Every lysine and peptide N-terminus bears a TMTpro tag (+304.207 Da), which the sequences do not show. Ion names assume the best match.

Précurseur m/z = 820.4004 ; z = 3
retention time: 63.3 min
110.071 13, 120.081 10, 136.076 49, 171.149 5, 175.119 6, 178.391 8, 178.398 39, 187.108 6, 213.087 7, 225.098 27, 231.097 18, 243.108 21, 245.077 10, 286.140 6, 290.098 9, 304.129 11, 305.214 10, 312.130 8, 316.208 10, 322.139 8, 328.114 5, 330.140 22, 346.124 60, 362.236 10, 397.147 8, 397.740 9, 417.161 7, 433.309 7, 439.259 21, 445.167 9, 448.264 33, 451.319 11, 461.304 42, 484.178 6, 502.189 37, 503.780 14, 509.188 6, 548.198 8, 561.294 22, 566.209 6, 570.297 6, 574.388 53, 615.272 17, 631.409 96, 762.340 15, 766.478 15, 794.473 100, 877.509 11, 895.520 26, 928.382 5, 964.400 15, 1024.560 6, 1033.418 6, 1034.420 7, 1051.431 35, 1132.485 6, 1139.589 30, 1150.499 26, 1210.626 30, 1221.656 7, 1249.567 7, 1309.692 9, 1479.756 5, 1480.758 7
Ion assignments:
110.07 H immonium
120.08 F immonium
136.08 Y immonium
187.11 internal VS
213.09 internal TE-H2O
225.10 y2-H2O
231.10 internal TE
243.11 y2
245.08 internal ED
286.14 internal DAV
290.10 internal SSD
304.13 internal GYT-H2O
305.21 whole tag
312.13 y3-H2O
322.14 internal GYT
328.11 internal TED-H2O
330.14 y3
346.12 internal TED
362.24 b1
397.15 internal GDSH
417.16 internal TEDA
433.31 a2
445.17 y4
461.30 b2
484.18 y5-H2O
502.19 y5
509.19 internal YTED
574.39 b3
615.27 y6
631.41 b4
762.34 y7
766.48 a5
794.47 b5
877.51 b6-H2O
895.52 b6
964.40 y9
1024.56 b7
1033.42 y10-H2O
1034.42 y10-H2O M+1
1051.43 y10
1132.49 y11-H2O
1139.59 b8
1150.50 y11
1210.63 b9
1249.57 y12
1309.69 b10
Peptide: GVLGYTEDAVVSSDFLGDSHS
Estimated probability: 0.99
Chemical formula: C101[13C]7H164N24[15N]2O39
Explained intensity: 81%
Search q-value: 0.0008
Protein's organism: Saccharomyces cerevisiae
Neutral mass: 2458.179 Da
Stretches of unproven order: S13-D14, H20-S21

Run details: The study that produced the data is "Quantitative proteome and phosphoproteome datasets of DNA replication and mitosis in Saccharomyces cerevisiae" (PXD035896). The biological source of the sample is Saccharomyces cerevisiae. Experimental condition: strain: W303; material: cells; genotype: wild type; medium: YEPD (yeast extract, peptone, glucose); method: TMT isobaric labelling. Digested with trypsin. MS/MS fragmentation: HCD.